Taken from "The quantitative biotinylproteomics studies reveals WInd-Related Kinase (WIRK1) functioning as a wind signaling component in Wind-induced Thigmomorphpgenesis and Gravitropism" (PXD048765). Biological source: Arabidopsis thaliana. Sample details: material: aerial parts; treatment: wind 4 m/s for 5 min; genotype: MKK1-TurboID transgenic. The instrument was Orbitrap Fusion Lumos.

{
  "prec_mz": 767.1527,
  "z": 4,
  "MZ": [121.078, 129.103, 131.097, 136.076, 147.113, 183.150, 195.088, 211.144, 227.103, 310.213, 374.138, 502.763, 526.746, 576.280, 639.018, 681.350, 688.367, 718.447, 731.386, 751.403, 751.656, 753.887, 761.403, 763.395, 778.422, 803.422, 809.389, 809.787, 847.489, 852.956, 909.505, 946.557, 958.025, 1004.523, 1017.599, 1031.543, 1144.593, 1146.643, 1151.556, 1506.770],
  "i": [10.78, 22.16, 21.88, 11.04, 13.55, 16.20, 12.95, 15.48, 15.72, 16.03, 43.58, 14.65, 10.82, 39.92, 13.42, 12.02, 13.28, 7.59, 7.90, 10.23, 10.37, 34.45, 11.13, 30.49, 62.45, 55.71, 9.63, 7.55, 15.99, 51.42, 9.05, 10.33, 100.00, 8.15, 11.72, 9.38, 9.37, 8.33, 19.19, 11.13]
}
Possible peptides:
- GHKIENVPEM(ox)PLVVSDSAEAVEKTSAAIK [99%]
Chemical formula: C132H221N35O46S
Precursor error: +2.2 ppm
Share of listed intensity explained: 85%
Backbone bonds with an ion: 14 of 28
Observed mass: 3064.582 Da
Peak annotations: 147.113: y1+ | 718.447: y7+ | 847.489: y8+ | 946.557: y9+ | 1017.599: y10+ | 1146.643: y11+ | 1506.770: y15+ | 753.887: y15++ | 803.422: y16++ | 852.956: y17++ | 909.505: y18++ | 958.025: y19++ | 639.018: y19+++ | 1031.543: y20++ | 1144.593: y22++ | 763.395: y22+++ | 195.088: b2+ | 778.422: b7+ | 1004.523: b9+ | 502.763: b9++ | 1151.556: b10+ | 576.280: b10++ | 681.350: b12++ | 129.103: y1-H2O+ | 183.150: int(PL-CO) | 211.144: int(PL) | 227.103: int(PE) | 310.213: int(PLV) | 374.138: int(PEM(ox))